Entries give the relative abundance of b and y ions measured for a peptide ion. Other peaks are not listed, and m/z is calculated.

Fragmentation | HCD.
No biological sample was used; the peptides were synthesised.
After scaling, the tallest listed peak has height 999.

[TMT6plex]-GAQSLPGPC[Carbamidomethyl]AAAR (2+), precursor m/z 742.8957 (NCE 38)
m_z 175.119 | int 689 | annotation y1
m_z 246.156 | int 90 | annotation y2
m_z 287.192 | int 370 | annotation b1
m_z 317.193 | int 80 | annotation y3
m_z 323.160 | int 10 | annotation y6++
m_z 358.229 | int 450 | annotation b2
m_z 388.230 | int 100 | annotation y4
m_z 486.287 | int 519 | annotation b3
m_z 548.261 | int 20 | annotation y5
m_z 573.319 | int 999 | annotation b4
m_z 645.314 | int 90 | annotation y6
m_z 686.403 | int 999 | annotation b5
m_z 702.335 | int 90 | annotation y7
m_z 799.388 | int 799 | annotation y8
m_z 840.478 | int 150 | annotation b7
m_z 912.472 | int 110 | annotation y9
m_z 999.504 | int 130 | annotation y10
m_z 1097.561 | int 20 | annotation b9
m_z 1127.563 | int 60 | annotation y11
m_z 1168.598 | int 10 | annotation b10
m_z 1198.600 | int 50 | annotation y12
m_z 1239.635 | int 30 | annotation b11

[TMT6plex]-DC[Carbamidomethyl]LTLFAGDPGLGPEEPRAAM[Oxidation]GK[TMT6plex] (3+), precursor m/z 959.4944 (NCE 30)
m_z 345.197 | int 130 | annotation b1
m_z 376.276 | int 10 | annotation y1
m_z 433.297 | int 10 | annotation y2
m_z 488.284 | int 140 | annotation y7++
m_z 505.228 | int 30 | annotation b2
m_z 552.805 | int 40 | annotation y8++
m_z 618.312 | int 60 | annotation b3
m_z 665.853 | int 20 | annotation y10++
m_z 694.364 | int 30 | annotation y11++
m_z 719.360 | int 70 | annotation b4
m_z 750.906 | int 10 | annotation y12++
m_z 827.943 | int 999 | annotation y14++
m_z 832.444 | int 120 | annotation b5
m_z 913.967 | int 30 | annotation y16++
m_z 949.486 | int 30 | annotation y17++
m_z 975.561 | int 20 | annotation y7
m_z 979.512 | int 90 | annotation b6
m_z 1023.020 | int 40 | annotation y18++
m_z 1050.549 | int 70 | annotation b7
m_z 1079.562 | int 20 | annotation y19++
m_z 1107.571 | int 30 | annotation b8
m_z 1130.086 | int 20 | annotation y20++
m_z 1222.598 | int 799 | annotation b9
m_z 1266.643 | int 30 | annotation y22++
m_z 1330.699 | int 30 | annotation y10
m_z 1376.672 | int 10 | annotation b11
m_z 1387.720 | int 10 | annotation y11
m_z 1489.756 | int 10 | annotation b12
m_z 1546.777 | int 10 | annotation b13
m_z 1901.915 | int 10 | annotation b16

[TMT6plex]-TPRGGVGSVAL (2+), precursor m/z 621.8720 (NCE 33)
m_z 132.102 | int 110 | annotation y1
m_z 203.139 | int 270 | annotation y2
m_z 302.207 | int 20 | annotation y3
m_z 331.218 | int 180 | annotation b1
m_z 349.711 | int 10 | annotation b5++
m_z 399.245 | int 30 | annotation b6++
m_z 427.756 | int 30 | annotation b7++
m_z 471.272 | int 220 | annotation b8++
m_z 520.806 | int 609 | annotation b9++
m_z 556.325 | int 999 | annotation b10++
m_z 584.372 | int 30 | annotation b3
m_z 854.505 | int 20 | annotation b7
m_z 912.526 | int 120 | annotation y10
m_z 941.537 | int 40 | annotation b8
m_z 1040.605 | int 60 | annotation b9
m_z 1111.642 | int 20 | annotation b10

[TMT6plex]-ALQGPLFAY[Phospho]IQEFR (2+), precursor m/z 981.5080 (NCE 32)
m_z 175.119 | int 370 | annotation y1
m_z 301.207 | int 869 | annotation b1
m_z 322.187 | int 629 | annotation y2
m_z 414.291 | int 809 | annotation b2
m_z 451.230 | int 120 | annotation y3
m_z 542.350 | int 999 | annotation b3
m_z 579.289 | int 110 | annotation y4
m_z 599.371 | int 500 | annotation b4
m_z 682.326 | int 20 | annotation y10++
m_z 692.373 | int 90 | annotation y5
m_z 696.424 | int 30 | annotation b5
m_z 809.508 | int 280 | annotation b6
m_z 831.408 | int 20 | annotation y13++
m_z 935.402 | int 100 | annotation y6
m_z 956.577 | int 270 | annotation b7
m_z 1006.439 | int 190 | annotation y7
m_z 1027.614 | int 180 | annotation b8
m_z 1153.508 | int 180 | annotation y8
m_z 1266.592 | int 60 | annotation y9
m_z 1270.643 | int 120 | annotation b9
m_z 1363.645 | int 250 | annotation y10
m_z 1383.728 | int 80 | annotation b10
m_z 1420.666 | int 440 | annotation y11
m_z 1511.786 | int 50 | annotation b11
m_z 1640.829 | int 60 | annotation b12
m_z 1661.809 | int 130 | annotation y13

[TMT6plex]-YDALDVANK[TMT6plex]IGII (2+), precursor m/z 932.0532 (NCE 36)
m_z 393.234 | int 320 | annotation b1
m_z 508.260 | int 859 | annotation b2
m_z 579.298 | int 280 | annotation b3
m_z 692.382 | int 220 | annotation b4
m_z 724.911 | int 999 | annotation b9++
m_z 772.549 | int 150 | annotation y5
m_z 781.453 | int 699 | annotation b10++
m_z 807.409 | int 869 | annotation b5
m_z 809.964 | int 829 | annotation b11++
m_z 866.506 | int 450 | annotation b12++
m_z 886.592 | int 210 | annotation y6
m_z 906.477 | int 240 | annotation b6
m_z 957.629 | int 230 | annotation y7
m_z 977.514 | int 190 | annotation b7
m_z 1056.698 | int 310 | annotation y8
m_z 1091.557 | int 110 | annotation b8
m_z 1171.725 | int 180 | annotation y9
m_z 1355.846 | int 140 | annotation y11

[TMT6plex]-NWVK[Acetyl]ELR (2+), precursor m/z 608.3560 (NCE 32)
m_z 175.119 | int 490 | annotation y1
m_z 288.203 | int 999 | annotation y2
m_z 344.213 | int 280 | annotation b1
m_z 417.246 | int 40 | annotation y3
m_z 464.758 | int 30 | annotation b5++
m_z 530.292 | int 160 | annotation b2
m_z 587.351 | int 80 | annotation y4
m_z 629.361 | int 240 | annotation b3
m_z 686.420 | int 70 | annotation y5
m_z 799.466 | int 120 | annotation b4
m_z 872.499 | int 30 | annotation y6
m_z 928.509 | int 200 | annotation b5
m_z 1041.593 | int 40 | annotation b6

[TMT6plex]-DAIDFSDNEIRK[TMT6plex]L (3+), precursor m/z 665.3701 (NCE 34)
m_z 132.102 | int 10 | annotation y1
m_z 323.234 | int 40 | annotation y3++
m_z 345.197 | int 260 | annotation b1
m_z 379.776 | int 460 | annotation y4++
m_z 416.234 | int 140 | annotation b2
m_z 444.297 | int 20 | annotation y5++
m_z 489.360 | int 150 | annotation y2
m_z 501.319 | int 999 | annotation y6++
m_z 529.318 | int 170 | annotation b3
m_z 558.832 | int 20 | annotation y7++
m_z 602.348 | int 50 | annotation y8++
m_z 644.345 | int 569 | annotation b4
m_z 675.883 | int 579 | annotation y9++
m_z 733.396 | int 100 | annotation y10++
m_z 753.375 | int 50 | annotation b11++
m_z 789.938 | int 70 | annotation y11++
m_z 791.414 | int 100 | annotation b5
m_z 825.457 | int 180 | annotation y12++
m_z 878.446 | int 50 | annotation b6
m_z 993.473 | int 250 | annotation b7
m_z 1107.516 | int 40 | annotation b8
m_z 1236.558 | int 60 | annotation b9